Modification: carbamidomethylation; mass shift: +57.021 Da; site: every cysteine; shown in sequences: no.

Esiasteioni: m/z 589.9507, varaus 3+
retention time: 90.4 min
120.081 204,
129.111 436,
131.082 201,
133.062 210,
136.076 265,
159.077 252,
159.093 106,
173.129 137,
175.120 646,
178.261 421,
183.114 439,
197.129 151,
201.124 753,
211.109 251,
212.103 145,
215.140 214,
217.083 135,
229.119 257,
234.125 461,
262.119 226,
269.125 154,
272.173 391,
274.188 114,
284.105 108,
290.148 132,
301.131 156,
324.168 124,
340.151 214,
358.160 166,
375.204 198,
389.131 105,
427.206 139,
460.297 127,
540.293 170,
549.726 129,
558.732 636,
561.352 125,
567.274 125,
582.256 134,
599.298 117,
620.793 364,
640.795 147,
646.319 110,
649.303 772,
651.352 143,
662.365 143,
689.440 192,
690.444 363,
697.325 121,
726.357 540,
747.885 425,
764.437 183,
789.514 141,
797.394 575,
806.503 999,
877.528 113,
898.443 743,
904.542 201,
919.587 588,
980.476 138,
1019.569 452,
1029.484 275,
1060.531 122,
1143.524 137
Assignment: EVEIGPNMTAGELHDR [99%]
PTMs: none
Molecular formula: C73H118N22O27S
Calculated monoisotopic mass: 1766.8257 Da
Mass error: +2.6 ppm
Protein: Methionyl-tRNA formyltransferase (fmt, Q2KD50)
Position in protein: 155-170
Taxon: Rhizobium etli
Peak identities: y1 at 175.120, a2 at 201.124, b2-H2O at 211.109, b2 at 229.119, GPN internal at 269.125, y2 at 290.148, b3-H2O at 340.151, b3 at 358.160, y3 at 427.206, y4 at 540.293, y11++ at 620.793, y12-NH3++ at 640.795, y12++ at 649.303, y6 at 726.357, y7 at 797.394, y8 at 898.443, y9 at 1029.484, y10 at 1143.524

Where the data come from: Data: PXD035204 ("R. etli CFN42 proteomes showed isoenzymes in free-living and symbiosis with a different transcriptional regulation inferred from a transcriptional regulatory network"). The sample was obtained from Rhizobium etli CFN 42. Experimental condition: strain: CFN42; material: bacteroids from root nodules; setting: symbiosis with Phaseolus vulgaris; time: 18 days post-inoculation. Digest: trypsin. Instrument = LTQ; fragmentation = HCD.